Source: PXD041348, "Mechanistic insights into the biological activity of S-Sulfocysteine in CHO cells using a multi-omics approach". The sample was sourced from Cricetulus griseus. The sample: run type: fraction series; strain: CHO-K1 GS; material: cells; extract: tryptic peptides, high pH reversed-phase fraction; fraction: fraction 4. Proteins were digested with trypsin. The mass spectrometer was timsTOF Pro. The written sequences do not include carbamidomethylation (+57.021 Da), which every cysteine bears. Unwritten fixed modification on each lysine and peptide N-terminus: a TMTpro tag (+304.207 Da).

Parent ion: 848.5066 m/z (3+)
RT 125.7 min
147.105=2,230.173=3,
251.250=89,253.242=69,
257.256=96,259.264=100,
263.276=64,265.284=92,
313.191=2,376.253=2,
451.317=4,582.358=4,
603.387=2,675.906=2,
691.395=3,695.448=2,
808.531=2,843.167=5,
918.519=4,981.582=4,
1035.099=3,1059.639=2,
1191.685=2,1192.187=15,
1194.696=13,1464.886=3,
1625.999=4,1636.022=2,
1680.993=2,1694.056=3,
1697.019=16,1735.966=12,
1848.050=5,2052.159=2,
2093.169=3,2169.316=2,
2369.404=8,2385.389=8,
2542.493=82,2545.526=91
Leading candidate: AVQSLDKNGVDLLMK
Confidence in the match: probable
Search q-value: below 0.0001
Annotation: 376.253 [b1]; 451.317 [y1]; 582.358 [y2]; 603.387 [b3]; 675.906 [b7^2+]; 695.448 [y3]; 808.531 [y4]; 918.519 [b6]; 981.582 [b13^2+]; 1035.099 [y13^2+]; 1464.886 [b8]; 1625.999 [y9]; 1735.966 [b11]; 2052.159 [y13-17]; 2093.169 [b14]